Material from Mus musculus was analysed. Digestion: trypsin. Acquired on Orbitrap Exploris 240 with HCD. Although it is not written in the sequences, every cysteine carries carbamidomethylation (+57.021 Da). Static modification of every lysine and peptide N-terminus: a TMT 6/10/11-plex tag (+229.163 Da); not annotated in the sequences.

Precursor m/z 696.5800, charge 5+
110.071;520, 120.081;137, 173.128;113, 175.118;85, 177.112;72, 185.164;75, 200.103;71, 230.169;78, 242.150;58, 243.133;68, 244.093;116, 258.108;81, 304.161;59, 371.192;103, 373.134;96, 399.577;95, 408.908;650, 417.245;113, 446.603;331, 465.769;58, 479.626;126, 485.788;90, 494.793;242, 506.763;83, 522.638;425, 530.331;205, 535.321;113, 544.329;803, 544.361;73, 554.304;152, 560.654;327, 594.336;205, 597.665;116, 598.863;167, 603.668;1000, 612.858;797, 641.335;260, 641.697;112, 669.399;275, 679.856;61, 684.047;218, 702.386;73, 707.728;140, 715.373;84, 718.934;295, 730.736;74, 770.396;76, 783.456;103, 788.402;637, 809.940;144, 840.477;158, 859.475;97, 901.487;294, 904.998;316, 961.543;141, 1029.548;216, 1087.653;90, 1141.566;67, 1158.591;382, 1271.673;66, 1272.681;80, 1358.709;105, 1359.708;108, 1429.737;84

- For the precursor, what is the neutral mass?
  The calculation (m/z − 1.00728) × 5 returns 3477.864 Da.

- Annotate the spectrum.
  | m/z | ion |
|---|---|
| 175.118 | y1 |
| 304.161 | y2 |
| 417.245 | y3 |
| 554.304 | y4 |
| 641.335 | y5 |
| 788.402 | y6 |
| 901.487 | y7 |
| 1029.548 | y8 |
| 1158.591 | y9 |
| 1271.673 | y10 |
| 1358.709 | y11 |
| 679.856 | y11++ |
| 1429.737 | y12 |
| 715.373 | y12++ |
| 494.793 | b5++ |
| 1087.653 | b6 |
| 544.329 | b6++ |
| 612.858 | b7++ |
| 408.908 | b7+++ |
| 669.399 | b8++ |
| 446.603 | b8+++ |
| 718.934 | b9++ |
| 479.626 | b9+++ |
| 783.456 | b10++ |
| 522.638 | b10+++ |
| 840.477 | b11++ |
| 560.654 | b11+++ |
| 904.998 | b12++ |
| 603.668 | b12+++ |
| 961.543 | b13++ |
| 684.047 | b14+++ |
| 707.728 | b15+++ |
| 770.396 | y6-H2O |
| 506.763 | y8-NH3++ |
| 1141.566 | y9-NH3 |
| 485.788 | b5-H2O++ |
| 535.321 | b6-H2O++ |
| 200.103 | internal QA |
| 242.150 | internal IQ |
| 243.133 | internal EI |
| 244.093 | internal EN |
| 258.108 | internal EQ |
| 371.192 | internal EIQ |
| 373.134 | internal ENE |
| 110.071 | immonium H |
| 120.081 | immonium F |
| 230.169 | cleaved tag |
| 1272.681 | y10 iso1 |
| 1359.708 | y11 iso1 |

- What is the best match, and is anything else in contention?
  * ADKQSVHLVENEIQASIEQIFSHLER (high)